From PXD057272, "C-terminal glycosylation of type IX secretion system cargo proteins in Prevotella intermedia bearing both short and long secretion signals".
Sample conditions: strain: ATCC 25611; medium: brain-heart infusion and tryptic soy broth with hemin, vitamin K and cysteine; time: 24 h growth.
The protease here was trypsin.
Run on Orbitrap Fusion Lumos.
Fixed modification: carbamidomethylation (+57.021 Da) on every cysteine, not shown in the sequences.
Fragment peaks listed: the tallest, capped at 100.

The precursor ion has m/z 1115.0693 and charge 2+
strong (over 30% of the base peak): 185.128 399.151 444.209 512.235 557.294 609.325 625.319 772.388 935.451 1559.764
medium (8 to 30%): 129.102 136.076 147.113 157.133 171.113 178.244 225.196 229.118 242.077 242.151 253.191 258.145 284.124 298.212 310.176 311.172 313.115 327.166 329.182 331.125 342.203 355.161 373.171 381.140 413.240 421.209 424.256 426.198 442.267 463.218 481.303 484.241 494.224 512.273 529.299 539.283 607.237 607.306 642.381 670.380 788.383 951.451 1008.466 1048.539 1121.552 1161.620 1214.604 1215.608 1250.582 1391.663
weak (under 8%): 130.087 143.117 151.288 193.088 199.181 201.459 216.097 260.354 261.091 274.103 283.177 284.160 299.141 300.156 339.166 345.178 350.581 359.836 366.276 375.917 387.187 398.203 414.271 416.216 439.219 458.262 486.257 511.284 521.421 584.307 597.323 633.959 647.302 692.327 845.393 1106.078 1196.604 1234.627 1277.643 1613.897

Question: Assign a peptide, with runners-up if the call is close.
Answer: ALLDSGIPADDLIYYGLEYK
Posterior probability: 0.99
Not ruled out: none found

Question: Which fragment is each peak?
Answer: y1 147.113; y2 310.176; y3 439.219; y5 609.325; y6 772.388; y7 935.451; y8 1048.539; y9 1161.620; y11 1391.663; y13 1559.764; b2 185.128; b3 298.212; b4 413.240; b6 557.294; b7 670.380; y1-H2O 129.102; y1-NH3 130.087; y3-H2O 421.209; b6-H2O 539.283; a2 157.133; a6 529.299; a7 642.381; internal SGI 258.145; internal PAD 284.124; internal GLE 300.156; internal LLD 342.203; internal LDSG 373.171; internal PADD 399.151; internal YGLE 463.218; internal PADDL 512.235; internal PADDLI 625.319; immonium Y 136.076